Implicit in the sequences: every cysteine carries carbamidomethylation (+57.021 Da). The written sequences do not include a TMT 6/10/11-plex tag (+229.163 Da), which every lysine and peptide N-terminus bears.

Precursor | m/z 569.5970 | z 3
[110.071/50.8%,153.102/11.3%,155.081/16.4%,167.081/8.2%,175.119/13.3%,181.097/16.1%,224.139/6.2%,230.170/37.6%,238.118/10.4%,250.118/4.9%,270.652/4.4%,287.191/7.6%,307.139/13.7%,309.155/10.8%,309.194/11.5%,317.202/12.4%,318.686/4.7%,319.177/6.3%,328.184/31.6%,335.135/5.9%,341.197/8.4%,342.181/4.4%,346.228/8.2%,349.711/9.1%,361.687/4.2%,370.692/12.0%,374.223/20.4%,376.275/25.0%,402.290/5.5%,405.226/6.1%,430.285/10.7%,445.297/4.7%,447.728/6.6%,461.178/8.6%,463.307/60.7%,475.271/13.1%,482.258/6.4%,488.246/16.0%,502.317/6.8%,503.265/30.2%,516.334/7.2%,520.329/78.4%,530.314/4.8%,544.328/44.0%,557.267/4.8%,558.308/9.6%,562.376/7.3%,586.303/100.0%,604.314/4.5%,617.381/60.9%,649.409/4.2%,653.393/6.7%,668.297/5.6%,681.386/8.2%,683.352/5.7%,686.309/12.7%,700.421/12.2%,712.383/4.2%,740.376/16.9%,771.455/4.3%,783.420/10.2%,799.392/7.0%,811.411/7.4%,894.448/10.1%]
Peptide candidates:
1) GSET(ph)PGAT(ph)PGSK - 0.99
Mods: phosphorylation on T4 and phosphorylation on T8 | Elemental formula: C60[13C]8H115N15[15N]2O29P2 | Theoretical neutral mass: 1705.7731 Da | Precursor mass error: -2.3 ppm | Intensity explained: 53% | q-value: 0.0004 | Taxon: Homo sapiens | Order taken from the database: T4-T8
Fragment assignments: y1 +K = 376.275; y2 +S = 463.307; y3 +G = 520.329; y4 +P = 617.381; y4(2+) = 309.194; b1 +G = 287.191; b2 +S = 374.223; b3 +E = 503.265; y2-H2O = 445.297; y3-H2O = 502.317; y5-H3PO4 = 700.421; y6-H3PO4 = 771.455; b4-H3PO4 = 586.303; b5-H3PO4 = 683.352; b6-H3PO4 = 740.376; b7-H3PO4 = 811.411; a2 = 346.228; a3 = 475.271; int PG = 155.081; whole tag = 230.170

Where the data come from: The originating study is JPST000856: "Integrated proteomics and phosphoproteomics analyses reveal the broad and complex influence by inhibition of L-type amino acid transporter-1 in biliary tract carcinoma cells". Source organism: Homo sapiens. Conditions of this sample: strain: KKU-100; material: biliary tract cancer cells; extract: IMAC phosphopeptide enrichment. Proteolysis: trypsin. Spectra were acquired on Q Exactive.